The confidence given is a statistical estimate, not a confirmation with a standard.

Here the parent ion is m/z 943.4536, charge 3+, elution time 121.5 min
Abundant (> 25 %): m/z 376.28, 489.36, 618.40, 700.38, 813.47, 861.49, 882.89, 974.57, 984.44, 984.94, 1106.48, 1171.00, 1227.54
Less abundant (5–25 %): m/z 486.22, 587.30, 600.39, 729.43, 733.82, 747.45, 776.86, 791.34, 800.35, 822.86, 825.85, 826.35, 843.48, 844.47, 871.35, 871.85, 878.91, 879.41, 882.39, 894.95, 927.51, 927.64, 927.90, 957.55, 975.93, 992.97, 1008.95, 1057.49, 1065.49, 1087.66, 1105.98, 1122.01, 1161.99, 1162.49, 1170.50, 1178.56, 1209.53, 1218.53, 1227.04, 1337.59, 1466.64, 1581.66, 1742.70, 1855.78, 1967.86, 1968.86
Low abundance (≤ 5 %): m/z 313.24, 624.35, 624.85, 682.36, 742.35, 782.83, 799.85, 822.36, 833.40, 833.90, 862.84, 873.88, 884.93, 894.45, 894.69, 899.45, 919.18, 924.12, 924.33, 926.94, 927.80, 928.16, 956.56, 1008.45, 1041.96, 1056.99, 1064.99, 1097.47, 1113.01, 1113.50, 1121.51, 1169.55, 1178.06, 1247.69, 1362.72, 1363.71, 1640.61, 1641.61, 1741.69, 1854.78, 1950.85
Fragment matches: 376.28: y1 | 486.22: INEE internal | 489.36: y2 | 587.30: b3 | 600.39: y3-H2O | 618.40: y3 | 624.35: y8^2 | 624.85: y8^2 iso1 | 700.38: b4 | 729.43: y4-H2O | 747.45: y4 | 813.47: b5 | 843.48: y5-H2O | 844.47: y5-NH3 | 861.49: y5 | 927.51: b6 | 956.56: y6-H2O | 957.55: y6-NH3 | 974.57: y6 | 1008.45: y14^2 | 1008.95: y14^2 iso1 | 1064.99: y15^2 | 1065.49: y15^2 iso1 | 1087.66: y7 | 1169.55: y17-H2O^2 | 1178.56: y17^2 | 1209.53: b8 | 1247.69: y8 | 1337.59: b9 | 1362.72: y9 | 1363.71: y9 iso1 | 1466.64: b10 | 1581.66: b11 | 1741.69: b12 | 1742.70: b12 iso1 | 1854.78: b13 | 1855.78: b13 iso1 | 1950.85: b14-NH3 | 1967.86: b14 | 1968.86: b14 iso1
Best hit: [TMT6plex]-DQNILNS[Phospho]DQEDC[Carbamidomethyl]LINEELK[TMT6plex]
Match confidence: confident, 99%
Modifications: a TMT 6/10/11-plex tag on the N-terminus, phosphorylation on S7, carbamidomethylation on C12 and a TMT 6/10/11-plex tag on K19 | Chemical formula: C109[13C]8H193N28[15N]2O46PS | Error: +1.3 ppm | Backbone bonds with an ion: 16 of 18 | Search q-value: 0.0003 | Source protein: U4/U6.U5 tri-snRNP-associated protein 1, putative (PF3D7_0323700, O97303) | Position in protein: 172-190 | Organism: Plasmodium falciparum | Order taken from the database: D1-Q2, S7-D8

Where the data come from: Taxon: Plasmodium falciparum 3D7. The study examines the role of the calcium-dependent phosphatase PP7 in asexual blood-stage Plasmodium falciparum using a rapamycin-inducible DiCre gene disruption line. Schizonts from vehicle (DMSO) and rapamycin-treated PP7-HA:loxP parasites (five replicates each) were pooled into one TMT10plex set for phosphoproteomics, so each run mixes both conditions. Sample details: strain: 3D7 DiCre PP7-HA:loxP; material: schizonts (saponin-lysed parasite pellet); medium: RPMI 1640 with Albumax II in human erythrocytes; extract: SMOAC phosphopeptide enrichment, basic reversed-phase fractionation; tmt channels: vehicle (DMSO) vs rapamycin-induced PP7 disruption, 5 each; fraction: fraction 4. Proteins were cut into peptides with trypsin. The peptide ions were fragmented by CID; the mass spectrometer was Orbitrap Eclipse.